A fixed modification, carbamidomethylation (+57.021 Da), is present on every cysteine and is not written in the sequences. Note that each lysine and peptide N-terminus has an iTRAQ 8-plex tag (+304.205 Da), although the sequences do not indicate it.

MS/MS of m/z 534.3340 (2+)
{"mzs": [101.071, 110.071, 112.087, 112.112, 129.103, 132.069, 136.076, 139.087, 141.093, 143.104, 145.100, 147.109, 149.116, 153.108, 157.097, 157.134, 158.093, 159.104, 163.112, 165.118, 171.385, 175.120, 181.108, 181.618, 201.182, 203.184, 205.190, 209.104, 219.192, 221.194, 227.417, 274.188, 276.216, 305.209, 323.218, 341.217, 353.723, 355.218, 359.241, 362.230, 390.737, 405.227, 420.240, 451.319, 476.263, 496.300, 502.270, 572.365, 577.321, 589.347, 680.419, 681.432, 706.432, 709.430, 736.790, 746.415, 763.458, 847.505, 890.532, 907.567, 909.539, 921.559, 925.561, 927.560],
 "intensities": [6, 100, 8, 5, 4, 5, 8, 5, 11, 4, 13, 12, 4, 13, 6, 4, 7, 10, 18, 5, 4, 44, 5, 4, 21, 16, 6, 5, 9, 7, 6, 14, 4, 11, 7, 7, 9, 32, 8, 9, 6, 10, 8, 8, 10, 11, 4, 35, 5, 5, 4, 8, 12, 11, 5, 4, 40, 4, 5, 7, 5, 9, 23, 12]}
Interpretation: GLPHIAR (prob. 55%)
Annotation: 110.07 imm. H; 112.09 imm. R-NH3; 158.09 y1-NH3; 175.12 y1; 353.72 y6^2+; 355.22 b4^2+; 359.24 y3; 362.23 b1; 496.30 y4; 572.37 b3; 681.43 a4; 706.43 y6; 709.43 b4

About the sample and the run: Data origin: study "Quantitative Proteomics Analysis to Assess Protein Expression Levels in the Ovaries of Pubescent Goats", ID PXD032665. The sample originates from Capra hircus. Sample details: strain: Anhui white goat; material: ovary; itraq mix: prepubertal and pubertal ovaries. Enzymatic digestion was performed using trypsin. Tandem mass spectra were obtained on Q Exactive HF.